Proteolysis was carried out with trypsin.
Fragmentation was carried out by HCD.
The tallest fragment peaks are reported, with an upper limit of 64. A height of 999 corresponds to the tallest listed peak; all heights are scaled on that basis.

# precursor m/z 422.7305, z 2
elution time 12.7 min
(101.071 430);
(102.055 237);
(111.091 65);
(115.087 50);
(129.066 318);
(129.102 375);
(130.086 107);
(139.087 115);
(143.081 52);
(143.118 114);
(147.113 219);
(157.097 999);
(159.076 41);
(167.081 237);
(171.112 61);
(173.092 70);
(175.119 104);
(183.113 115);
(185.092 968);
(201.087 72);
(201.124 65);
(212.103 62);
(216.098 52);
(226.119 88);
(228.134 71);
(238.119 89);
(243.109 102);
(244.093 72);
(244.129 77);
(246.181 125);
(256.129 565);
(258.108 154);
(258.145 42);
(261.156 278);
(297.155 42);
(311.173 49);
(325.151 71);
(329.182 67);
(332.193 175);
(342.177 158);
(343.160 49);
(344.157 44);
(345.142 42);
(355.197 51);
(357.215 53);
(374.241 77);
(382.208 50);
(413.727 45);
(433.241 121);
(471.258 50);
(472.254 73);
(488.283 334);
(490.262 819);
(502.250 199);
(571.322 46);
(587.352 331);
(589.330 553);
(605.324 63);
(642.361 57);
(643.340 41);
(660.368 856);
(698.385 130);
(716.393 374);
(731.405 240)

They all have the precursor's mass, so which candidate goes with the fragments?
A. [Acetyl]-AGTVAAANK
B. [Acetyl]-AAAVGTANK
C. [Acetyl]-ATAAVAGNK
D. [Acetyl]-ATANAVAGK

B
b and y ions matched to peaks: 4 for A, 11 for B, 4 for C and 3 for D.

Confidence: near certain, 99%
Peaks accounted for: a2 157.097, b2 185.092, y7 660.368, y5 490.262, b3 256.129, y6 589.330, y1-H2O 129.102, y2 261.156, y8 731.405, b2-H2O 167.081, y1 147.113, y3 332.193, y4 433.241, int(AV-CO) 143.118, y1-NH3 130.086, b3-H2O 238.119, y2-NH3 244.129, y5-H2O 472.254, a3 228.134, int(TA) 173.092, int(AVGT) 329.182, int(AV) 171.112, y7-H2O 642.361, int(AA) 143.081, b4 355.197, int(AA-CO) 115.087, y6-H2O 571.322, prec-H2O 2+ 413.727, int(GTAN) 344.157, int(VGT) 258.145, y7-NH3 643.340, int(GT) 159.076